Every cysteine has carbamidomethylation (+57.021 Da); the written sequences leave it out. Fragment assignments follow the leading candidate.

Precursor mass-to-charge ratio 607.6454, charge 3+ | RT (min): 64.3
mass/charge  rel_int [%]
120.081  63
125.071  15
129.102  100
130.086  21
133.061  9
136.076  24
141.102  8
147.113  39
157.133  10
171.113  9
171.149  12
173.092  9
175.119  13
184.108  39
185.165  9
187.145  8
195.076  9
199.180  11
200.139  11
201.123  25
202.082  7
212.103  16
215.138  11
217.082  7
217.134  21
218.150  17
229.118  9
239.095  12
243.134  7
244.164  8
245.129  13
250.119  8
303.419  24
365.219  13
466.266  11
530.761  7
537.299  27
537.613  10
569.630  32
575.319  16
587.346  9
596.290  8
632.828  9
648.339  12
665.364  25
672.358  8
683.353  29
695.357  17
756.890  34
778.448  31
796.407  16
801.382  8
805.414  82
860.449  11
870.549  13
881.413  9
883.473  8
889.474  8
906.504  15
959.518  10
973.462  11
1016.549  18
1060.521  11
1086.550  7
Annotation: y1 = 147.113; y2 = 218.150; y3 = 365.219; y4 = 466.266; y5 = 537.299; y6 = 665.364; y7 = 778.448; y8 = 906.504; y10++ = 575.319; y11++ = 632.828; y12++ = 683.353; y13++ = 756.890; y14++ = 805.414; y15+++ = 569.630; b2 = 212.103; y1-H2O = 129.102; y1-NH3 = 130.086; y2-H2O = 200.139; y2-NH3 = 201.123; y6-NH3 = 648.339; y8-NH3 = 889.474; y14-H2O++ = 796.407; b2-NH3 = 195.076; a2 = 184.108; internal-AT = 173.092; internal-TD = 217.082; internal-PF-CO = 217.134; internal-PF = 245.129; imm(F) = 120.081
Top candidate: NPPFTDDKQLQATFAK (very high, 99%)
PTMs: none; Chemical formula: C82H125N21O26; Theoretical neutral mass: 1819.9105 Da; Intensity explained: 66%; Specificity: one end was not made by the enzyme

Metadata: Proteolytic enzyme: trypsin. Fragmentation = HCD.